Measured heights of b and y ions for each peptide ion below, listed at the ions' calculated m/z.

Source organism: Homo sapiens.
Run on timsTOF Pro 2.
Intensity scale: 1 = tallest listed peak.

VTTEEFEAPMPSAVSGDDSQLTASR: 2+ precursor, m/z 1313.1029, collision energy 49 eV
{262.151, 1.00} (y2)
{434.236, 0.63} (y4)
{547.320, 0.78} (y5)
{560.256, 0.76} (b5)
{707.325, 0.47} (b6)
{762.410, 0.95} (y7)
{836.367, 0.52} (b7)
{877.437, 0.60} (y8)
{907.404, 0.49} (b8)
{992.464, 0.46} (y9)
{1049.486, 0.30} (y10)
{1135.498, 0.28} (b10)
{1136.518, 0.41} (y11)
{1235.586, 0.43} (y12)
{1490.708, 0.15} (y15)

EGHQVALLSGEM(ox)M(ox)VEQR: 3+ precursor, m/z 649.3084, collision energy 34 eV
{432.220, 0.55} (y3)
{452.189, 0.77} (b4)
{549.731, 0.06} (y9^2)
{551.257, 0.53} (b5)
{622.294, 0.61} (b6)
{678.324, 0.67} (y5)
{735.378, 0.60} (b7)
{757.853, 1.00} (b14^2)
{825.359, 0.51} (y6)
{848.462, 0.78} (b8)
{935.495, 0.22} (b9)
{1011.423, 0.51} (y8)
{1098.455, 0.25} (y9)

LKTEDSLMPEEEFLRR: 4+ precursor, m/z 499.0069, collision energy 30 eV
{331.220, 0.41} (y2)
{360.711, 0.50} (y5^2)
{425.233, 0.17} (y6^2)
{459.734, 0.28} (b8^2)
{472.277, 0.26} (b4)
{489.754, 0.28} (y7^2)
{508.260, 0.28} (b9^2)
{538.280, 1.00} (y8^2)
{591.373, 0.11} (y4)
{603.800, 0.31} (y9^2)
{674.336, 0.39} (b6)
{787.420, 0.24} (b7)
{978.500, 0.27} (y7)

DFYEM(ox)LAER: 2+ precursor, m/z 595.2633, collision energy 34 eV
{304.162, 0.35} (y2)
{375.199, 1.00} (y3)
{426.166, 0.43} (b3)
{488.283, 0.53} (y4)
{555.209, 0.42} (b4)
{635.318, 0.46} (y5)
{702.244, 0.51} (b5)
{764.361, 0.88} (y6)
{927.424, 0.38} (y7)

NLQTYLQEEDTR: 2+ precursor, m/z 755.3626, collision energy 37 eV
{276.167, 0.43} (y2)
{356.193, 0.33} (b3)
{391.194, 0.44} (y3)
{457.241, 0.47} (b4)
{520.236, 0.37} (y4)
{620.304, 0.36} (b5)
{649.279, 0.29} (y5)
{733.388, 0.43} (b6)
{777.337, 1.00} (y6)
{890.421, 0.42} (y7)
{1053.485, 0.72} (y8)
{1154.532, 0.29} (y9)
{1234.559, 0.22} (b10)
{1282.591, 0.40} (y10)

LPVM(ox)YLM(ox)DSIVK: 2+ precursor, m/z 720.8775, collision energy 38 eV
{310.213, 0.62} (b3)
{457.248, 1.00} (b4)
{561.324, 0.40} (y5)
{620.311, 0.40} (b5)
{733.395, 0.32} (b6)
{821.444, 0.52} (y7)
{880.431, 0.56} (b7)

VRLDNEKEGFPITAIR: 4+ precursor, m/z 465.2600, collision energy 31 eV
{256.177, 0.69} (b2)
{288.203, 0.31} (y2)
{359.240, 0.86} (y3)
{460.288, 0.88} (y4)
{484.288, 0.62} (b4)
{521.270, 0.70} (b9^2)
{573.372, 0.79} (y5)
{594.804, 1.00} (b10^2)
{598.331, 0.44} (b5)
{670.425, 0.42} (y6)
{727.373, 0.38} (b6)
{745.386, 0.49} (y13^2)

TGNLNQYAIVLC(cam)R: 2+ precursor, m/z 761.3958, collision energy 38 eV
{273.119, 0.39} (b3)
{335.150, 0.47} (y2)
{448.234, 0.76} (y3)
{500.246, 0.37} (b5)
{547.302, 0.85} (y4)
{628.305, 0.34} (b6)
{660.386, 1.00} (y5)
{731.423, 0.50} (y6)
{791.368, 0.32} (b7)
{862.405, 0.35} (b8)
{894.487, 0.25} (y7)
{975.489, 0.51} (b9)
{1022.545, 0.37} (y8)
{1074.558, 0.23} (b10)
{1136.588, 0.19} (y9)

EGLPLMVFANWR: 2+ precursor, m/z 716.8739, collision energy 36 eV
{300.155, 0.16} (b3)
{361.198, 0.12} (y2)
{397.208, 0.16} (b4)
{475.241, 0.27} (y3)
{510.292, 0.19} (b5)
{546.278, 0.58} (y4)
{641.333, 0.43} (b6)
{693.347, 0.81} (y5)
{740.401, 0.13} (b7)
{792.415, 1.00} (y6)
{887.470, 0.09} (b8)
{923.456, 0.62} (y7)
{958.507, 0.06} (b9)
{1036.540, 0.19} (y8)
{1133.592, 0.46} (y9)
{1246.677, 0.07} (y10)

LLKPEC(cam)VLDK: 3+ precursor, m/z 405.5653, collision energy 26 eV
{227.175, 0.52} (b2)
{262.140, 0.58} (y2)
{382.186, 0.58} (y6^2)
{430.713, 0.53} (y7^2)
{474.292, 0.84} (y4)
{494.760, 0.70} (y8^2)
{581.366, 0.56} (b5)
{634.323, 0.45} (y5)
{741.396, 1.00} (b6)
{763.365, 0.30} (y6)
{840.465, 0.50} (b7)
{860.418, 0.61} (y7)

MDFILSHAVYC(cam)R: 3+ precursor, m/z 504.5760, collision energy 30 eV
{403.192, 0.85} (y6^2)
{498.213, 0.51} (y3)
{503.250, 0.83} (y8^2)
{559.792, 1.00} (y9^2)
{597.281, 0.46} (y4)
{633.327, 0.76} (y10^2)
{668.318, 0.26} (y5)
{690.840, 0.52} (y11^2)
{805.377, 0.43} (y6)
{892.409, 0.78} (y7)
{1005.493, 0.43} (y8)